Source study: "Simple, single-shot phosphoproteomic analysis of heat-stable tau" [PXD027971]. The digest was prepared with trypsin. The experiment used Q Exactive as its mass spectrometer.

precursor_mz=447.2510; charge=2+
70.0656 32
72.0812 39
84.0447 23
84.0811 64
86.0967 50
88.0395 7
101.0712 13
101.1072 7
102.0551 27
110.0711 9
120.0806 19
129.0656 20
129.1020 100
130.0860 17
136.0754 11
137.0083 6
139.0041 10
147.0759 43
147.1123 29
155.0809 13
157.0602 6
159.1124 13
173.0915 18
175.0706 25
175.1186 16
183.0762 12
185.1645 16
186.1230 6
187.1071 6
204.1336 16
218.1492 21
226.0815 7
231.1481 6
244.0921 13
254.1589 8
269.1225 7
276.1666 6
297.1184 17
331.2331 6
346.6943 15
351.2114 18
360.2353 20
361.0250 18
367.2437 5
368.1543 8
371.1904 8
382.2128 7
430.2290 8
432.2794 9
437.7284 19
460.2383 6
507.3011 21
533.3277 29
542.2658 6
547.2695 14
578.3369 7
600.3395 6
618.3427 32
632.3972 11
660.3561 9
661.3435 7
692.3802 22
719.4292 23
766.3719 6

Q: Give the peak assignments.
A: {"y1": 147.1123, "y2": 218.1492, "y3": 331.2331, "y4": 432.2794, "y5": 533.3277, "y6": 632.3972, "y7": 719.4292, "b2": 175.0706, "y1-18": 129.1020, "y1-17": 130.0860, "y7-18^2": 351.2114, "b2-18": 157.0602, "b3-18": 244.0921, "a2": 147.0759, "V immonium": 72.0812, "K-17 immonium": 84.0811, "L/I immonium": 86.0967, "K immonium": 101.1072}

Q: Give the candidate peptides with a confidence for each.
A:
#1 SSSVTTLAK - 99%
Likely co-fragmented peptide: EAGGAFGKR (2+), giving y1 175.1186, y3 360.2353, y4 507.3011, y5 578.3369, y7 692.3802